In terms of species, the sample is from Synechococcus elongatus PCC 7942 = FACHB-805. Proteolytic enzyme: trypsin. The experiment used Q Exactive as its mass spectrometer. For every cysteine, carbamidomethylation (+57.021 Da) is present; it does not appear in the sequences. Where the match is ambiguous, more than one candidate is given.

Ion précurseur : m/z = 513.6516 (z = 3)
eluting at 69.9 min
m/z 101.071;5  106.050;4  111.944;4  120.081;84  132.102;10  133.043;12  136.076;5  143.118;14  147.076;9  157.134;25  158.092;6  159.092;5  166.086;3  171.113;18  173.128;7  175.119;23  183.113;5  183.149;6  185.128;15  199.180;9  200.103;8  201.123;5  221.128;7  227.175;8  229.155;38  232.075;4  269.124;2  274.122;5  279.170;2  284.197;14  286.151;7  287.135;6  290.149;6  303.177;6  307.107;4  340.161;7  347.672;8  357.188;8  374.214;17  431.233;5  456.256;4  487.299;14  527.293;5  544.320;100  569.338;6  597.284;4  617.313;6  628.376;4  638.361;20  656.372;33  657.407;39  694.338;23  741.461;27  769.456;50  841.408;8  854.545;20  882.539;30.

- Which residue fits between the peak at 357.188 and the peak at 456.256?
  The two peaks differ by 99.068; this matches valine (V), residue mass 99.068.

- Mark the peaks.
  imm. Q	101.071
internal LG-CO	143.118
internal LA-CO	157.134
y1-NH3	158.092
internal LG	171.113
internal LS-CO	173.128
y1	175.119
internal LS-H2O	183.113
internal LA	185.128
internal LL-CO	199.180
internal AQ	200.103
internal LS	201.123
internal LL	227.175
internal LLG	284.197
y2-NH3	286.151
y2	303.177
b3-NH3	340.161
b3	357.188
y3	374.214
b4	456.256
y4	487.299
y5-NH3	527.293
y5	544.320
b5	569.338
a6	628.376
b6-H2O	638.361
b6	656.372
y6	657.407
a7	741.461
b7	769.456
a8	854.545
b8	882.539

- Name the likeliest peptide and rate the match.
  1. AREVLSLLLGLAQR: 0.99

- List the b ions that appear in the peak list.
  b3, b4, b5, b6, b7 and b8.

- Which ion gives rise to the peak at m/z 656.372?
  Peak at m/z 656.372, assigned b6: the first 6 residues (AREVLS), charge 1+.